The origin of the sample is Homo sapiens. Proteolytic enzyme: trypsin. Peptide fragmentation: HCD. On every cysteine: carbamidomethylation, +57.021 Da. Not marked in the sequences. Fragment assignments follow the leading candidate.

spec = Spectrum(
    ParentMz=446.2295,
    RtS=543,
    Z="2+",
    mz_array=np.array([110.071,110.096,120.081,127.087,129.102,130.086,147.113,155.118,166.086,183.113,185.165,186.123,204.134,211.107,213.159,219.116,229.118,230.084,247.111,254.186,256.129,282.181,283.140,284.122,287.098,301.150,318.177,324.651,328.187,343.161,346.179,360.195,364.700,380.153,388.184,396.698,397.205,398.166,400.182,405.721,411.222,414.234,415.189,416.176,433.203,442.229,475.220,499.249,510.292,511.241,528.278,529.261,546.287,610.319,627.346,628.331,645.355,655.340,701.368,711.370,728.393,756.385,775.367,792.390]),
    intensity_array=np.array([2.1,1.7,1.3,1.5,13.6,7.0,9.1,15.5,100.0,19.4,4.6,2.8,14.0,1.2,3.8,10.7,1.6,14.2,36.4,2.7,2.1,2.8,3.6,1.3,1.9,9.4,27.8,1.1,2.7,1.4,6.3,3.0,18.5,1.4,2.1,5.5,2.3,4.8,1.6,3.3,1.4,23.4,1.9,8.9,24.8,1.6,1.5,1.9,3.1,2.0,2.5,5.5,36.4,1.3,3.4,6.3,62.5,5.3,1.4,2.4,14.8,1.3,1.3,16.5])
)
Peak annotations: 129.102 = y1-H2O | 130.086 = y1-NH3 | 147.113 = y1 | 183.113 = b2-CH4SO | 185.165 = VL-CO internal | 186.123 = y2-H2O | 204.134 = y2 | 213.159 = VL internal | 219.116 = a2 | 229.118 = LD internal | 247.111 = b2 | 282.181 = b3-CH4SO | 287.098 = DNG internal | 301.150 = y3-NH3 | 318.177 = y3 | 328.187 = VLD internal | 343.161 = LDN internal | 346.179 = b3 | 360.195 = M[Oxidation]VL internal | 364.700 = y7-CH4SO++ | 388.184 = y7-NH3++ | 396.698 = y7++ | 400.182 = LDNG internal | 414.234 = precursor-CH4SO++ | 415.189 = y4-H2O | 416.176 = y4-NH3 | 433.203 = y4 | 442.229 = VLDN internal | 475.220 = M[Oxidation]VLD internal | 510.292 = b5-CH4SO | 528.278 = y5-H2O | 529.261 = y5-NH3 | 546.287 = y5 | 627.346 = y6-H2O | 628.331 = y6-NH3 | 645.355 = y6 | 728.393 = y7-CH4SO | 775.367 = y7-NH3 | 792.390 = y7
Assignment: VM[Oxidation]VLDNGK
Conf.: 90%
Mods: oxidation on M2
Elemental formula: C37H66N10O13S
Precursor error: -9.8 ppm
Matched intensity: 70%
Cleavages seen: 7 of 7
Protein: ATP-binding cassette sub-family C member 2 (ABCC2, Q92887)
Location: 1504-1511
Species: Homo sapiens
Neutral mass: 890.444 Da
Order taken from the database: none